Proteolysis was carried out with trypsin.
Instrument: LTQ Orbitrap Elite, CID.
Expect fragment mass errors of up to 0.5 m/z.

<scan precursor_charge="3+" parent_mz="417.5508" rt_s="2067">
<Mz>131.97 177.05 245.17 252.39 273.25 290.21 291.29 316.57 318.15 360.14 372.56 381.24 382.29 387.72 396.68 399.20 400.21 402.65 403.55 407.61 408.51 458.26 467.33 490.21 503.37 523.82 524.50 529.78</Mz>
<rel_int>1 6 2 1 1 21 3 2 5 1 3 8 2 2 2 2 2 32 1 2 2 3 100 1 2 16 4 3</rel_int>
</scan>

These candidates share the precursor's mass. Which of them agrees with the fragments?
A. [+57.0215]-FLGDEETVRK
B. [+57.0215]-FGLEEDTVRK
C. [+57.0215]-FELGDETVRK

A - [+57.0215]-FLGDEETVRK. Match counts for b and y ions: 9 for A, 4 for B and 5 for C.

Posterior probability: 85%
Assignments: y(8)++ at 467.33; y(3) at 402.65; a(2) at 290.21; y(9)++ at 523.82; y(6)++ at 381.24; a(1) at 177.05; b(2) at 318.15; y(8)-H2O++ at 458.26; y(3) isotope at 403.55